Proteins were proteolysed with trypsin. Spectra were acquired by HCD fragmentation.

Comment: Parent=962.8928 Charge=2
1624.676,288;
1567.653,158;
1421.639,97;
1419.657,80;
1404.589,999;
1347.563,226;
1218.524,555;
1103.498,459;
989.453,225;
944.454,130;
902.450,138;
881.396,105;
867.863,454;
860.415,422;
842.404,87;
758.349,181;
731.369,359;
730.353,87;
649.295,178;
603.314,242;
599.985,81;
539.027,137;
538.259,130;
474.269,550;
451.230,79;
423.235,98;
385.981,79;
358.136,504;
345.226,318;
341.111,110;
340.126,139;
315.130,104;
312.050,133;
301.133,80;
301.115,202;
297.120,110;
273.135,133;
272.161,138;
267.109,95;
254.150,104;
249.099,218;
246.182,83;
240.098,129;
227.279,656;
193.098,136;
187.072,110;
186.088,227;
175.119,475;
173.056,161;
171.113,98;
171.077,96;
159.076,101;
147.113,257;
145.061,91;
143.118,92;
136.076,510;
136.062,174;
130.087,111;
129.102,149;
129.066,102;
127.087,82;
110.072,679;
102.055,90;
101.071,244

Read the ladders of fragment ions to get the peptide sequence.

Precursor m/z 962.8928 at 2+ works out to 1923.771 Da neutral mass.

y series, read from the C-terminus, beginning at water plus a proton (19.018):
y1 175.119: +156.101 = R
y3 345.226: +170.107 = possibly A + V, or G + L/I
y4 474.269: +129.043 = E
y5 603.314: +129.045 = E
y6 731.369: +128.055 = Q
y7 860.415: +129.046 = E
y8 989.453: +129.038 = E
y9 1103.498: +114.045 = N
y10 1218.524: +115.026 = D
y11 1347.563: +129.039 = E
y12 1404.589: +57.026 = G
y13 1567.653: +163.064 = Y
y14 1624.676: +57.023 = G
Last y ion to MH+: 300.10 = possibly H + Y, or N + W

b ladder as read from the N-terminus, with a proton (1.007) as the base:
b 173.056: +172.049 = possibly D + G
b 301.115: +128.059 = Q
b 358.136: +57.021 = G

Combined: <172.049>QGYGEDNEEQEE<170.107>R. These steps give only the mass of each gap.

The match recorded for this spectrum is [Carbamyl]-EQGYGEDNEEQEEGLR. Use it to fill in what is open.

172.049: [Carbamyl]-E, 172.048 by calculation
170.107: GL, 170.106 by calculation
Its calculated mass is 1923.772 Da, and the precursor gives 1923.771.

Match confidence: 90%
What each peak is:
101.071: Imm-Q
102.055: Imm-E
136.076: Imm-Y
143.118: int(GL-CO)
145.061: a1+
159.076: int(GE-CO)
171.113: int(GL)
173.056: b1+
175.119: y1+
186.088: int(QG)
187.072: int(GE)
301.115: b2+
340.126: b3-H2O+
341.111: b3-NH3+
345.226: y3+
358.136: b3+
474.269: y4+
603.314: y5+
731.369: y6+
842.404: y7-H2O+
860.415: y7+
867.863: y15-H2O++
989.453: y8+
1103.498: y9+
1218.524: y10+
1347.563: y11+
1404.589: y12+
1567.653: y13+
1624.676: y14+